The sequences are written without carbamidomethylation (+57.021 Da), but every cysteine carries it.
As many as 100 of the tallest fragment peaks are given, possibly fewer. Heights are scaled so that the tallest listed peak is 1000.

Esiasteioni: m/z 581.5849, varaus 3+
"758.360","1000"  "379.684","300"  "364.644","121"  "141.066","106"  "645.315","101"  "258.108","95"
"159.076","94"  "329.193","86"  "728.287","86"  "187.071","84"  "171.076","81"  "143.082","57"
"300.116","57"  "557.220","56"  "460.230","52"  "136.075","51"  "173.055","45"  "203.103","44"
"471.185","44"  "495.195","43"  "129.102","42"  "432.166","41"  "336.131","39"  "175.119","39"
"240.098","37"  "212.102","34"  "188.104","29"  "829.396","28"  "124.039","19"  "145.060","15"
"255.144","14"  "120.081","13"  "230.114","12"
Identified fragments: 175.119 y1; 329.193 y3; 460.230 y4; 645.315 y6; 758.360 y7; 379.684 y7(2+); 829.396 y8; 187.071 b2; 300.116 b3; 557.220 b6; 255.144 y2-17; 159.076 a2; 143.082 internal P(ox)G-28; 145.060 internal GS; 171.076 internal P(ox)G; 240.098 internal P(ox)GS-18; 258.108 internal P(ox)GS; 471.185 internal P(ox)GENG
Candidate sequences:
1. GEP(ox)GSP(ox)GENGAP(ox)GQMGPR - 70%
2. anything else - 30%
Observed mass: 1741.733 Da

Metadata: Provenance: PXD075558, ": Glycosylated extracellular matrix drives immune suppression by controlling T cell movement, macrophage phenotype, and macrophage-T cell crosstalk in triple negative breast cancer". Species sampled: Homo sapiens. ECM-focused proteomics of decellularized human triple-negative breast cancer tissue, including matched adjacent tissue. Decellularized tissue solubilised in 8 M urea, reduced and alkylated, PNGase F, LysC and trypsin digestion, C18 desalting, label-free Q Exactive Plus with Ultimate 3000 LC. Protein digestion was performed with trypsin.